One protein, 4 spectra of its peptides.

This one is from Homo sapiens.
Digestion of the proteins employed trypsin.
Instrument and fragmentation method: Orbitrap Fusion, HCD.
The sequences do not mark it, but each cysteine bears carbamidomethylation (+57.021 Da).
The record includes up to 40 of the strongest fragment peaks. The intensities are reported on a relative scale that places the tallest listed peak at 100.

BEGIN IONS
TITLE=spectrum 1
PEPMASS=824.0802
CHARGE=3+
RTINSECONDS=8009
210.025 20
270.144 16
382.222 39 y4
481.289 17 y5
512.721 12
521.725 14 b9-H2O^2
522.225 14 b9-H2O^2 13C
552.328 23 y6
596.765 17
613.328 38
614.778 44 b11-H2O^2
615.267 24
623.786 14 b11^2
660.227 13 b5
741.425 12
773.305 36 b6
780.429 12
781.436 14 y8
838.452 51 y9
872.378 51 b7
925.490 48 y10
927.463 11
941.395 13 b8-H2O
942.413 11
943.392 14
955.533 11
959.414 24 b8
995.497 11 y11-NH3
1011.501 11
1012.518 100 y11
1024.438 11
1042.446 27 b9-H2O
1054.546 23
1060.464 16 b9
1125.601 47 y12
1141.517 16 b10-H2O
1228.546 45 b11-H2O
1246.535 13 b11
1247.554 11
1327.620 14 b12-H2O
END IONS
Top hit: YEHDDIVSTVSVLSSGTQAVSGSK(+4.03) 0.99

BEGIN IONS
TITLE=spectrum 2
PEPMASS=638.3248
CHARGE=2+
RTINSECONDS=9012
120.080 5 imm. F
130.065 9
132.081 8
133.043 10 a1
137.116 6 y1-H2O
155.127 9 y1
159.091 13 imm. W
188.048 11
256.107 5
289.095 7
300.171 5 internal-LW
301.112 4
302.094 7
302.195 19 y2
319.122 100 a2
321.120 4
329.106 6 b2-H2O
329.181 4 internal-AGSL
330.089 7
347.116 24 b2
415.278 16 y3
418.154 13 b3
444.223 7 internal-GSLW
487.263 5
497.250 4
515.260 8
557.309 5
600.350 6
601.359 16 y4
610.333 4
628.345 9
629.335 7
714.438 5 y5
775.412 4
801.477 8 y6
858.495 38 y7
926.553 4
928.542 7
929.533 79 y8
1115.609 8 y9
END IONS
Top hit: CWAGSLWLFK(+8.01) 0.99

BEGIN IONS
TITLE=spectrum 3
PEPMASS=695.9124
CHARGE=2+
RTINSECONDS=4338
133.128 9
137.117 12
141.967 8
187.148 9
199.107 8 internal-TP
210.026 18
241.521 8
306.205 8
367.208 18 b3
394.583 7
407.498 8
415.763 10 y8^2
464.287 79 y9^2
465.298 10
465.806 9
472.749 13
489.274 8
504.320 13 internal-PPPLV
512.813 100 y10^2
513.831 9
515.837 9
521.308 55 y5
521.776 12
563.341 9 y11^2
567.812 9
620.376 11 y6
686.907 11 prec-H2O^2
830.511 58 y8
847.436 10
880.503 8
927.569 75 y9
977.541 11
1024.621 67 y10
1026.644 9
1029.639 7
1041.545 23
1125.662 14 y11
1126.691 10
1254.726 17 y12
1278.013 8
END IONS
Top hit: K(+8.01)ETPPPLVPPAAR(+10.01) 0.99

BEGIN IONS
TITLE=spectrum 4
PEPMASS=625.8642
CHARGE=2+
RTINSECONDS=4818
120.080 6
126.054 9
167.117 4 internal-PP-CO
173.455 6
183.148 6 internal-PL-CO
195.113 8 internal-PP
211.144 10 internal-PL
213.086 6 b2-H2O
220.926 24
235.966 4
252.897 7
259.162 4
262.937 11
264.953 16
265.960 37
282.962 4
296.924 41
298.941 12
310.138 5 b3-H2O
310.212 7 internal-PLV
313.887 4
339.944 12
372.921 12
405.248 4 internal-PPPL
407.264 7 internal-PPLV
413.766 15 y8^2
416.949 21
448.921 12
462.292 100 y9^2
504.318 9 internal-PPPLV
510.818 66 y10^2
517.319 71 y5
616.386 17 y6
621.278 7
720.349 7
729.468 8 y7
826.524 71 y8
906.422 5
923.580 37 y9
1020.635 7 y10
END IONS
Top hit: ETPPPLVPPAAR(+6.02) 0.99

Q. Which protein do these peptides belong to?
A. Methylosome protein WDR77 (WDR77, Q9BQA1).

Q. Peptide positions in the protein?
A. KETPPPLVPPAAR (3-15), ETPPPLVPPAAR (4-15), CWAGSLWLFK (53-62), YEHDDIVSTVSVLSSGTQAVSGSK (122-145).

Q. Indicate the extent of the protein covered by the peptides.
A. 47 of 342 amino acid residues (14%).